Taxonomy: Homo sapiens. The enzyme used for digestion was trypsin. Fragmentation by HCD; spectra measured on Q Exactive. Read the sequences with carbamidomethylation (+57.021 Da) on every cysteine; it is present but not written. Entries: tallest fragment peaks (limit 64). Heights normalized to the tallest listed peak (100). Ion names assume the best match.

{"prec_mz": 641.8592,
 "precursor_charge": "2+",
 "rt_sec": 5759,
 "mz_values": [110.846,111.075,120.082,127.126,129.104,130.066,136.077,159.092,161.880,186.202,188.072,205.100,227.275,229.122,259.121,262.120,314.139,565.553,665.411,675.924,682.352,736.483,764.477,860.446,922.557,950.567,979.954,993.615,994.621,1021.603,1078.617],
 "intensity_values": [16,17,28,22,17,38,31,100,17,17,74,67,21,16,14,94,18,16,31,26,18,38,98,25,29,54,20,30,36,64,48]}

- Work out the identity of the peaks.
  y1 +W 205.100, y2 +G 262.120, b6 665.411, b7 +V 764.477, b8 +W 950.567, b9 +A 1021.603, b10 +G 1078.617, a7 736.483, immonium W 159.092

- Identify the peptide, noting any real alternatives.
  RIPVQAVWAGW, confident, 99%

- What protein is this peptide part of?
  Acetyl-CoA carboxylase 1 (ACACA, Q13085), residues 199 to 209 (other genes whose proteins hold it: 1).

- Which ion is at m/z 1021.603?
  The peak at m/z 1021.603 comes from b9, that is, the first 9 residues (RIPVQAVWA), charge 1+.

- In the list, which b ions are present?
  b6, b7, b8, b9 and b10.

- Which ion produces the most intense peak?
  At m/z 159.092: immonium W, corresponding to the immonium ion of tryptophan.